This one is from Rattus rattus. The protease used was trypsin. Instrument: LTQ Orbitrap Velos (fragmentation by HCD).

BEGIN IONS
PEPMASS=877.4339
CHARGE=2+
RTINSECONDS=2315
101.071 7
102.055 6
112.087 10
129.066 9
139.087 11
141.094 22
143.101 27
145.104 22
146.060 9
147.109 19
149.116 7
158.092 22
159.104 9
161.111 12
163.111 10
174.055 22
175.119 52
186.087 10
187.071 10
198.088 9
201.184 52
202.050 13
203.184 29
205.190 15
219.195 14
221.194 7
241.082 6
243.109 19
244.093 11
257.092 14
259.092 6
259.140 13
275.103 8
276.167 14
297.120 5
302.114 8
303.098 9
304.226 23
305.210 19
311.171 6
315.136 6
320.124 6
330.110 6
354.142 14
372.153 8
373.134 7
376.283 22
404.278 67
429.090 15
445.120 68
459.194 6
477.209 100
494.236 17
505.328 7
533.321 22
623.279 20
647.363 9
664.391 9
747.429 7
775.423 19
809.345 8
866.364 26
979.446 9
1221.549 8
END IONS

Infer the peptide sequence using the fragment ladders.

The 2+ precursor at m/z 877.4339 corresponds to a neutral mass of 1752.853 Da.

Stepping through the y ions from the C-terminus, beginning from water plus a proton (19.018):
y1 175.119: +156.101 = R
y2 276.167: +101.048 = T
y ion 494.236: +218.069 = maybe A + M(+15.99), or M + S; order not shown
y ion 623.279: +129.043 = E
y ion 809.345: +186.066 = maybe W, or A + D, or E + G; order not shown
y ion 866.364: +57.019 = G
y ion 979.446: +113.082 = L/I
y ion 1221.549: +242.103 = maybe N + Q; order not shown
Going from the last y ion to the whole peptide (MH+): 532.31 = maybe D + L/I, or E + V, or M + P, after taking off the terminal +304.21; order not shown

For the b series, read from the N-terminus and start from a proton (1.007):
b1 404.278: +403.271 = V with the terminal +304.21
b2 533.321: +129.043 = E
b ion 647.363: +114.042 = possibly N, or G + G
b ion 775.423: +128.060 = Q

That gives (itraq8)-VE(114.042 Da)QLG(186.066 Da)E(218.069 Da)TR; these steps do not settle the rest. L stands for leucine or isoleucine, which have the same mass.

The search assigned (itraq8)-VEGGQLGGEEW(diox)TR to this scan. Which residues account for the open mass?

GG weighs 114.043, for the gap of 114.042.
GE weighs 186.064, for the gap of 186.066.
W(diox) weighs 218.069, for the gap of 218.069.
Calculated mass 1752.859 Da; observed 1752.853 Da.

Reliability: 90%
Assignments:
  175.119 y1
  276.167 y2
  494.236 y3
  623.279 y4
  809.345 y6
  866.364 y7
  979.446 y8
  1221.549 y11
  404.278 b1
  533.321 b2
  647.363 b4
  775.423 b5
  158.092 y1-NH3
  259.140 y2-NH3
  477.209 y3-NH3
  376.283 a1
  505.328 a2
  747.429 a5
  186.087 int(GQ)
  187.071 int(EG)
  241.082 int(EE-H2O)
  243.109 int(GGQ)
  244.093 int(EGG)
  259.092 int(EE)
  302.114 int(W(diox)T-H2O)
  320.124 int(W(diox)T)
  372.153 int(EGGQ)
  373.134 int(GGEE)
  101.071 imm Q
  102.055 imm E
  112.087 imm R-NH3
  305.210 whole tag